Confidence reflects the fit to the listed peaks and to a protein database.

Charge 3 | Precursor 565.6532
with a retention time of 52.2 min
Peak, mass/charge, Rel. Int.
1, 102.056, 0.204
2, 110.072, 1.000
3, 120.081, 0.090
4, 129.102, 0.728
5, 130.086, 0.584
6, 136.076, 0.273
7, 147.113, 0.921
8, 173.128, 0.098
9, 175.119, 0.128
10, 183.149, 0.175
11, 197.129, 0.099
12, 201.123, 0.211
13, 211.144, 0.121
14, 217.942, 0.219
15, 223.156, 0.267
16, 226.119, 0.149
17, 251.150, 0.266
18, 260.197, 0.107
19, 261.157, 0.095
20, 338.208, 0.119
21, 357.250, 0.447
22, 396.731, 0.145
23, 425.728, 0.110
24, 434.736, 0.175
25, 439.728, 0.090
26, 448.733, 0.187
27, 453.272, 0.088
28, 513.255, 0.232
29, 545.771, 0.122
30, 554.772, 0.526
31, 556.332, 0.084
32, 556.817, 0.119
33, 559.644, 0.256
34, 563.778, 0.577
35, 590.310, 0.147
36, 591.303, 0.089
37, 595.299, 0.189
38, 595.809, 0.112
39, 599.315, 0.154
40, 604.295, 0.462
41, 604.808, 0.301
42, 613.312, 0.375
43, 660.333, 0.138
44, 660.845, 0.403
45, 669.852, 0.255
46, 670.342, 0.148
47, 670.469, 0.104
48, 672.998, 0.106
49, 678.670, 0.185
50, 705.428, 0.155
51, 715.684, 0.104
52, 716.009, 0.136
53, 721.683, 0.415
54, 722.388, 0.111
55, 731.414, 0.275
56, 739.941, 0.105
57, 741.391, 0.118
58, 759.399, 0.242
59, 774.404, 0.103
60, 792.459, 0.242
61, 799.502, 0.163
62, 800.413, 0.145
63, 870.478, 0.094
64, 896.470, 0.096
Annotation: 147.113 y1 +K, 260.197 y2 +I, 357.250 y3 +P, 739.941 y13^2, 660.333 b6, 759.399 b7 +V, 448.733 b8^2 +H, 513.255 b9^2 +E, 563.778 b10^2 +T, 613.312 b11^2 +V, 669.852 b12^2 +L, 129.102 y1-18, 130.086 y1-17, 741.391 b7-18, 439.728 b8-18^2, 554.772 b10-18^2, 660.845 b12-18^2, 102.056 a1, 559.644 parent-18^3, 173.128 int(SI-28), 183.149 int(LP-28), 201.123 int(SI), 211.144 int(LP), 110.072 imm H
Assignment: ESSIRSVHETVLPIK
How sure: secure, 99%
Modified residues: none | Chemical formula: C74H127N21O24 | Matched intensity: 55% | Bond coverage: 10 of 14 | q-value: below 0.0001 | Neutral mass: 1693.938 Da | Order not shown by the fragments: E1-S2, S3-S6

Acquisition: The sample was taken from Mus musculus. The enzyme used for digestion was trypsin. Spectra from Q Exactive HF, fragmentation method HCD.